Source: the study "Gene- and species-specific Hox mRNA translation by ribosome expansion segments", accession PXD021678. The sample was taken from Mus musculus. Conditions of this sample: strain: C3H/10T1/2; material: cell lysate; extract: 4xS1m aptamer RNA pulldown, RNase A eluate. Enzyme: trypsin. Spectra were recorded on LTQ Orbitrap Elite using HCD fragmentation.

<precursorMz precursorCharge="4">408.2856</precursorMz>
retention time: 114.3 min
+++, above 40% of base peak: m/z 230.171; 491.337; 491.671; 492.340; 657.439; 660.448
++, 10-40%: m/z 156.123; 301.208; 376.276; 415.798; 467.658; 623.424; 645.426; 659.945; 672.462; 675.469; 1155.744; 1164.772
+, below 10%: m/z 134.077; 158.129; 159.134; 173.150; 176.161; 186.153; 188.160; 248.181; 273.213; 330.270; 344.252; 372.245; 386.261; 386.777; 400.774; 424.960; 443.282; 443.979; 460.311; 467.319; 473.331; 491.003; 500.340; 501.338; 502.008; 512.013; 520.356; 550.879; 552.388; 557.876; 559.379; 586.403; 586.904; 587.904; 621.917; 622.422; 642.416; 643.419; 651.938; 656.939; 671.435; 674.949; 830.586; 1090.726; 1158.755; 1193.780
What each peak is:
230.17	cleaved tag
415.80	y(3)++
376.28	y(1)
301.21	b(1)
400.77	b(4)++
273.21	a(1)
372.25	b(2)
830.59	y(3)
443.28	b(3)
443.98	y(6)+++
344.25	a(2)
Rank 1: [TMT6plex]-AAAK[TMT6plex]PK[TMT6plex]K[TMT6plex] (fairly high)
Mods: a TMT 6/10/11-plex tag on the N-terminus, a TMT 6/10/11-plex tag on K4, a TMT 6/10/11-plex tag on K6 and a TMT 6/10/11-plex tag on K7
Mass error: +1.2 ppm
Intensity explained: 20%
Cleavages seen: 5 of 6
Neutral mass: 1629.113 Da